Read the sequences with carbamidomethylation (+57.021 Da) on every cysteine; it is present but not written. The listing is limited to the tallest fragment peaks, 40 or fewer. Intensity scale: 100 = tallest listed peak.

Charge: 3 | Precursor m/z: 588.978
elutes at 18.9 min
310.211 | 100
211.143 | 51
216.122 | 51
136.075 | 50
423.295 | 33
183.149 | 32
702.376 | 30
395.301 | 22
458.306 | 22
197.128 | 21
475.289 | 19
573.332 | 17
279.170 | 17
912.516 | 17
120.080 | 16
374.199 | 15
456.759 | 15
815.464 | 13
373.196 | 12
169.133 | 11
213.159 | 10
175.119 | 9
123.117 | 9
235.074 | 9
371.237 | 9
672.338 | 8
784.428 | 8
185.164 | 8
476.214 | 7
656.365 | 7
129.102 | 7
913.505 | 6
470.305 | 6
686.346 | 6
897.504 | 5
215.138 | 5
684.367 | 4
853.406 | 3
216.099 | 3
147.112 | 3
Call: SM(ox)LQITYPLEN(deam)GIIR (99%)
Chemical formula: C78H129N19O25S | Theoretical neutral mass: 1763.9128 Da | Explained intensity: 29% | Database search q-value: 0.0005 | Protein: Actin-related protein 2 (arpB, O96621) | Residues: 64-78 | Organism: Dictyostelium discoideum | Measured neutral mass: 1763.912 Da | Residues whose order the peaks leave open: S1-M2, L3-Q4, I5-Y7, G12-I14
Peak assignments: 136.075: imm Y, 702.376: y6, 458.306: y4, 573.332: y5, 912.516: y8, 456.759: y8^2, 815.464: y7, 175.119: y1, 235.074: b2, 672.338: b6-18, 476.214: b4, 684.367: y6-18, 853.406: b7

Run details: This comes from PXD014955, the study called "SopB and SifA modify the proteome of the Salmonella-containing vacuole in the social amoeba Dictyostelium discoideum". The study covers Dictyostelium discoideum and Salmonella enterica subsp. enterica serovar Typhimurium str. 14028S. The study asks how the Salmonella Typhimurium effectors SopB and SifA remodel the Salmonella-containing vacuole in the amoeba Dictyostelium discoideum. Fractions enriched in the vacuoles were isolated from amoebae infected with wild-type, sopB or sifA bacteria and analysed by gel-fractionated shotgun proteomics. Sample conditions: fraction: gel slice 7. The proteins underwent trypsin digestion. MS2 spectra: HCD, acquired on Q Exactive.